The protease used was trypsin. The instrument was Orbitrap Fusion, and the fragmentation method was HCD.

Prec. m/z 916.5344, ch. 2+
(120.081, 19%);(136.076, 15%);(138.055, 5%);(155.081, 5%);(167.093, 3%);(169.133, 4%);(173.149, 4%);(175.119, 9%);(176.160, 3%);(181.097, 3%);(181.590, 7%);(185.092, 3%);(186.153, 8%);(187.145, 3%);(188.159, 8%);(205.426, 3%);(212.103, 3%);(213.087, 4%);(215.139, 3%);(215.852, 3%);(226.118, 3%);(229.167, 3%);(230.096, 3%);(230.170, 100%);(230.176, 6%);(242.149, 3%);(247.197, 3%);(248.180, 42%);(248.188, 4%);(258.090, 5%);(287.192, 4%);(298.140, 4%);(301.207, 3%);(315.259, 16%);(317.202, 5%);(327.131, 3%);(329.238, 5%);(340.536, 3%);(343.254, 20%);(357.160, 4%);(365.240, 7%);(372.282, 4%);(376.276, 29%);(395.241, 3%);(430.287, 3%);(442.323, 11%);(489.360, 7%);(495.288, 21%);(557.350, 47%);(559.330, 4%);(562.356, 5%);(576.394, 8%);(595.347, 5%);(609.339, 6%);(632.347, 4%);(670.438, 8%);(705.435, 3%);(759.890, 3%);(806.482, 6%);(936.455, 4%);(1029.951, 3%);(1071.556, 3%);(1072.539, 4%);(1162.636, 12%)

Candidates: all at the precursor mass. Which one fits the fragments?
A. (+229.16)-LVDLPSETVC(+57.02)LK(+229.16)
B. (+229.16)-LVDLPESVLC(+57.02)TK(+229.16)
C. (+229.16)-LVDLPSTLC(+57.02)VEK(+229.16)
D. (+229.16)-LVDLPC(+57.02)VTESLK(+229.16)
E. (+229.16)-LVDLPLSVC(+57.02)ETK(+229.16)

Answer: D
b and y ions that find a matching peak: 7 for A, 6 for B, 6 for C, 10 for D and 6 for E.

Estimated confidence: 0.99
Fragment matches: 230.17 (tag ion), 315.26 (a1), 343.25 (b1), 357.16 (PC(+57.02)V internal), 376.28 (y1), 442.32 (b2), 489.36 (y2), 557.35 (b3), 576.39 (y3), 670.44 (b4), 705.44 (y4), 806.48 (y5), 1162.64 (y8)